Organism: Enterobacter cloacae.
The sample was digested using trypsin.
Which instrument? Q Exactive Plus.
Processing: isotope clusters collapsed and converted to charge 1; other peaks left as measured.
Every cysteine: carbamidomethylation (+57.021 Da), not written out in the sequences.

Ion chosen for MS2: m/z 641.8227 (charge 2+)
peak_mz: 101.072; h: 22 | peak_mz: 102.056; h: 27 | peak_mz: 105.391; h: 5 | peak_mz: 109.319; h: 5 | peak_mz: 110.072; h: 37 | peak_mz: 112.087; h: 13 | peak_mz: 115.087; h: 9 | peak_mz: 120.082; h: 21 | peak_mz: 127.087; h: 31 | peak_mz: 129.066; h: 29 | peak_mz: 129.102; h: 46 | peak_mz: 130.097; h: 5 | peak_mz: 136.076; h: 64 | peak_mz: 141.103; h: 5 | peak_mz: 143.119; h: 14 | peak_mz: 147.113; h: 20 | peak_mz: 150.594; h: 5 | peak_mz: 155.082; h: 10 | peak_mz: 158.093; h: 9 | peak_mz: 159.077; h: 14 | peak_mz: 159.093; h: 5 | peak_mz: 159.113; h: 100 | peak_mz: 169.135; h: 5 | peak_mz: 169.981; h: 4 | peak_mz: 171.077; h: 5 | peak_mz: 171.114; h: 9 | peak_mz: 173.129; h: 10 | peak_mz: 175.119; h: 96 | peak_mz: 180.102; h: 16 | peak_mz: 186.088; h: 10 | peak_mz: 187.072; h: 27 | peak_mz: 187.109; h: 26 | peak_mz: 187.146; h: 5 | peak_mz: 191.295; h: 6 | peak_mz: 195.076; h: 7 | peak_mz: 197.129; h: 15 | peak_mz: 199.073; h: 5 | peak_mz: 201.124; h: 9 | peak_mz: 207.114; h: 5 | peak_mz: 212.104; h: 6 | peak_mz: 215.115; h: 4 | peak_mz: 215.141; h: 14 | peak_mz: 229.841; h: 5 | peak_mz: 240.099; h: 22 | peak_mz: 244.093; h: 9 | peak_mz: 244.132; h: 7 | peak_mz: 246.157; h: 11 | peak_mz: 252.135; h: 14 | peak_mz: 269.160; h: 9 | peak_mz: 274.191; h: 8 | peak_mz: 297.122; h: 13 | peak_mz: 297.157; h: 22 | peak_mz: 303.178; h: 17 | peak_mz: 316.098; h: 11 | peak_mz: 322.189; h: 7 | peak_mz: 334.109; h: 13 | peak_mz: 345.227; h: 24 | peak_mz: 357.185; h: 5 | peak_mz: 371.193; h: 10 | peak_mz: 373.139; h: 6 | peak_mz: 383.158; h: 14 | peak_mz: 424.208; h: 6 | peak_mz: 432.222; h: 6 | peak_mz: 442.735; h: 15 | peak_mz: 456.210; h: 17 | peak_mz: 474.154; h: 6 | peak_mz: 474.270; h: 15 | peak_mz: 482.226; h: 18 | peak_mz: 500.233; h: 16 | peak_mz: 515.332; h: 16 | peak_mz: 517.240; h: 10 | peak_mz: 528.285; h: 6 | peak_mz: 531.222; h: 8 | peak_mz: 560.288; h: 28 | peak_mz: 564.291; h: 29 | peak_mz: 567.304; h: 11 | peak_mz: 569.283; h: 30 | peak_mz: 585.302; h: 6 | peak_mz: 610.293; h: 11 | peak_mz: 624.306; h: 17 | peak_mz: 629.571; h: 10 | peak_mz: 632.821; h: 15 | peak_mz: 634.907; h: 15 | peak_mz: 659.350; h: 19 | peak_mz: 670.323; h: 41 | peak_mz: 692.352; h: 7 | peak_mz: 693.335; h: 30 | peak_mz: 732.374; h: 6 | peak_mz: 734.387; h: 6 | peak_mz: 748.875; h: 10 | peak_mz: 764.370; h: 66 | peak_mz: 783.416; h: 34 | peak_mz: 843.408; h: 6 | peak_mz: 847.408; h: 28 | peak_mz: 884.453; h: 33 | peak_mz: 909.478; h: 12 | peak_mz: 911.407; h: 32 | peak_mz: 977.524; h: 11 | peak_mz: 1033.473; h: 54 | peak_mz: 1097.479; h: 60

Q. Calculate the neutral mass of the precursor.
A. First m/z − 1.00728, then × 2: 1281.631 Da.

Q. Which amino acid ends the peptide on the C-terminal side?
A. Arginine, i.e. R.

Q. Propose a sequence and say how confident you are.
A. (pyro)-QSSLTLTHEQR, very high, 99%

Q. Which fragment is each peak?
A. 175.119 -> y1 | 303.178 -> y2 | 432.222 -> y3 | 569.283 -> y4 | 670.323 -> y5 | 783.416 -> y6 | 884.453 -> y7 | 442.735 -> y7²⁺ | 199.073 -> b2 | 500.233 -> b5 | 158.093 -> y1-NH3 | 482.226 -> b5-H2O | 171.077 -> a2 | 632.821 -> parent-H2O²⁺ | 101.072 -> immonium Q | 102.056 -> immonium E | 110.072 -> immonium H | 112.087 -> immonium R-NH3

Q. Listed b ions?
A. b2 and b5.